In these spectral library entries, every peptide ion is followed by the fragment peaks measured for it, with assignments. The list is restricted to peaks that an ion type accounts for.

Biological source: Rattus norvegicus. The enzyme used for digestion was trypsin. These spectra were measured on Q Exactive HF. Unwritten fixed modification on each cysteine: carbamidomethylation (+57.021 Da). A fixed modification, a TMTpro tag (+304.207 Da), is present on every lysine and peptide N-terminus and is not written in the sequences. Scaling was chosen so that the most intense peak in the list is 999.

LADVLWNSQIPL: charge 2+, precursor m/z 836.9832
159.092	333	imm W
184.072	18	int(NS-H2O)
202.082	41	int(NS)
211.144	14	y2-H2O
216.098	43	int(SQ)
229.155	529	y2
300.170	16	int(LW)
301.130	69	int(WN)
305.214	24	cleaved tag
312.130	27	int(NSQ-H2O)
330.141	32	int(NSQ)
370.151	31	int(WNS-H2O)
388.161	29	int(WNS)
390.304	13	a1
418.298	58	b1
489.335	41	b2
604.362	238	b3
675.436	30	a4
703.431	482	b4
788.521	37	a5
816.515	999	b5
974.600	52	a6
1002.594	226	b6
1116.638	78	b7
1185.658	41	b8-H2O
1203.670	112	b8
1303.730	21	a9
1313.718	34	b9-H2O
1331.729	66	b9
1444.814	14	b10
Match confidence: confident, 99%

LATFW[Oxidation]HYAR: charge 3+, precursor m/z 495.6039
110.071	504	imm H
120.081	602	imm F
136.076	999	imm Y
158.092	53	y1-NH3
175.119	266	y1
246.156	81	y2
273.134	50	int(HY-CO)
301.129	88	int(HY)
305.214	176	cleaved tag
340.140	32	int(W[Oxidation]H)
390.303	84	a1
392.193	35	y3-NH3
409.219	278	y3
418.298	313	b1
489.335	338	b2
529.252	58	y4-NH3
546.278	506	y4
562.388	49	a3
572.372	118	b3-H2O
590.383	283	b3
709.456	53	a4
719.442	40	b4-H2O
737.451	75	b4
748.352	194	y5
895.419	128	y6
939.526	37	b5
996.466	36	y7
997.470	41	y7 iso1
1049.491	32	y8-H2O
1067.505	156	y8
Match confidence: fairly confident, 90%

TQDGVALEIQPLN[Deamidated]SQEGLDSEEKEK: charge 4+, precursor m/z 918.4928
157.134	38	int(AL-CO)
185.128	45	int(AL)
215.139	29	int(LE-CO)
242.150	34	int(IQ)
243.134	77	int(LE)
305.214	39	cleaved tag
314.171	42	int(ALE)
326.171	50	int(PLN[Deamidated])
406.262	26	b1
451.320	78	y1
534.321	54	b2
541.262	27	int(PLN[Deamidated]SQ)
580.362	34	y2
649.348	102	b3
670.305	28	int(PLN[Deamidated]SQE)
706.370	226	b4
777.443	68	a5
805.438	390	b5
876.475	671	b6
989.559	223	b7
1118.602	374	b8
1141.710	45	y4
1231.688	98	b9
1270.752	29	y5
1357.784	173	y6
1359.746	102	b10
1585.894	43	y8
1642.915	252	y9
1881.993	52	b15-H2O
1987.049	207	y12
2085.058	25	y13-NH3
2102.075	182	y13
2215.156	79	y14
2294.198	154	y15-H2O
2312.213	999	y15
2422.250	256	y16-H2O
2440.277	41	y16
2553.362	28	y17
Match confidence: fairly confident, 95%